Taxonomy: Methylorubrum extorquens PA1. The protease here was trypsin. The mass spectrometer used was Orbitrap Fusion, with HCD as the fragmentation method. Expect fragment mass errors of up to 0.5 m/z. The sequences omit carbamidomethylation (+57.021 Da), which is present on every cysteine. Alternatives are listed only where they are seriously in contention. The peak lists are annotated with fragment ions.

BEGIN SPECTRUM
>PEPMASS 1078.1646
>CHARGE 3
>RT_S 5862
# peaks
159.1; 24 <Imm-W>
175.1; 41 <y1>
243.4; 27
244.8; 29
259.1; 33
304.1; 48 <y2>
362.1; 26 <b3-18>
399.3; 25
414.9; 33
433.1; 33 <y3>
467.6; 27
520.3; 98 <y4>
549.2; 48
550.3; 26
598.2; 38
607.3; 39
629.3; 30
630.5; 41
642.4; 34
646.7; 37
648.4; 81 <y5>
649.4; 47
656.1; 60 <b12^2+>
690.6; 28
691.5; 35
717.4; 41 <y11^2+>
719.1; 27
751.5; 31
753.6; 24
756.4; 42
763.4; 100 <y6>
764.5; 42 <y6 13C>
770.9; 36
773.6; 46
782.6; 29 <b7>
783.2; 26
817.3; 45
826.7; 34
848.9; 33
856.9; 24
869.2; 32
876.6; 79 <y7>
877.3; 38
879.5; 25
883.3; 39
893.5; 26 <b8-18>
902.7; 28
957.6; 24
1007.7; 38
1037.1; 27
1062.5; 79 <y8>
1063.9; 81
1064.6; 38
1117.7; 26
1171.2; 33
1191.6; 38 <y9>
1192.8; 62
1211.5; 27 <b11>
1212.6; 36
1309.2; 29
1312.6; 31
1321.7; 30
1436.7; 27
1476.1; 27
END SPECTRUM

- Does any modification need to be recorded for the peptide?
  No, none.

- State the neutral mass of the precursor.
  Using (m/z − 1.00728) × 3, the mass is 3231.472 Da.

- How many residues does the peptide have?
  The peptide is 28 residues long.

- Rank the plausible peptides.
  ELHSVTDEANDVSTTSLLEEWIDQSEER
P(correct): 99%

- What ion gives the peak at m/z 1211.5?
  m/z 1211.5 corresponds to b11, i.e. the first 11 residues (ELHSVTDEAND), charge 1+.